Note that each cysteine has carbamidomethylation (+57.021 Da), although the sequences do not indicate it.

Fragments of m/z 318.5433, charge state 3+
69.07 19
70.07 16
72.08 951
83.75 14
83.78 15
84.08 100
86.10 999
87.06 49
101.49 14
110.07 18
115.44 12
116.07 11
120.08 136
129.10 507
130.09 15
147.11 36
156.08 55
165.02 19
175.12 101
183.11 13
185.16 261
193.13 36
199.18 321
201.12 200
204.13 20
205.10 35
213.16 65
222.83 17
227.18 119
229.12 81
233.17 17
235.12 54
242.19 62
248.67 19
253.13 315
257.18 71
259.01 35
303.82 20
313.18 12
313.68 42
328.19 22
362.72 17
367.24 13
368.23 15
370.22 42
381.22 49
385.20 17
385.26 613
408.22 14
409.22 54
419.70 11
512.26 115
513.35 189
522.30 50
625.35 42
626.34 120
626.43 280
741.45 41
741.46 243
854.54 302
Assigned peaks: y1 175.12 | y3 385.26 | y3^2+ 193.13 | y4 513.35 | y4^2+ 257.18 | y5 626.43 | y6 741.46 | y7 854.54 | b2 213.16 | b3 328.19 | y3-H2O 367.24 | y3-NH3 368.23 | y4-NH3^2+ 248.67 | y6-NH3^2+ 362.72 | a2 185.16 | internal LD-CO 201.12 | internal LD 229.12 | internal IK 242.19 | Imm-P 70.07 | Imm-V 72.08 | Imm-K-NH3 84.08 | Imm-L/I 86.10
Top hit: VLDIKPLR (prob. 99%)
Modifications: none
Formula: C44H80N12O11
Calculated monoisotopic mass: 952.6070 Da
Precursor mass error: +1.2 ppm
Neutral mass: 952.608 Da

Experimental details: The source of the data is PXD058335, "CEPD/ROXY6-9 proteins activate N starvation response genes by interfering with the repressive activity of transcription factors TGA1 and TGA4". Organism: Arabidopsis thaliana. Experimental condition: strain: Col-0; material: root; treatment: biotin 150 µM, 1 h; extract: streptavidin pull-down of biotinylated proteins. The proteins were cleaved with trypsin. Recorded on Q Exactive HF. Peaks come from MaxQuant's processed lists, in which most multiply charged fragments are given as 1+.